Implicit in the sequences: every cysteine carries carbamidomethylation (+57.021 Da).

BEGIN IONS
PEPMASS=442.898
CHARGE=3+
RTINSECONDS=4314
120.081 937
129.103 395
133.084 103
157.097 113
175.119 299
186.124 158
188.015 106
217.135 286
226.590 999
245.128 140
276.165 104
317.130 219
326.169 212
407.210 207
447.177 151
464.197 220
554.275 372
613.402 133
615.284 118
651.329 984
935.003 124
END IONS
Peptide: QGMFVIPFMTR (99%)
Monoisotopic mass: 1325.6624 Da
Explained intensity: 65%
Bonds covered: 7 of 10
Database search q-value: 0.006
Source protein: Photosystem II CP47 reaction center protein (psbB, P56777)
Protein positions: 58-68
Measured neutral mass: 1325.672 Da
Assigned peaks: 175.12 is y1, 276.17 is y2, 407.21 is y3, 554.28 is y4, 651.33 is y5, 326.17 is y5(2+), 317.13 is b3, 464.20 is b4, 447.18 is b4-NH3, 217.14 is PF-CO internal, 245.13 is PF internal, 120.08 is immonium F

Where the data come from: Sampled organism(s): Arabidopsis thaliana. The sample: strain: Col-0; genotype: wild type; treatment: 15N metabolic labelling. The enzyme used for digestion was trypsin. The instrument was Orbitrap Exploris 240, and the fragmentation method was HCD.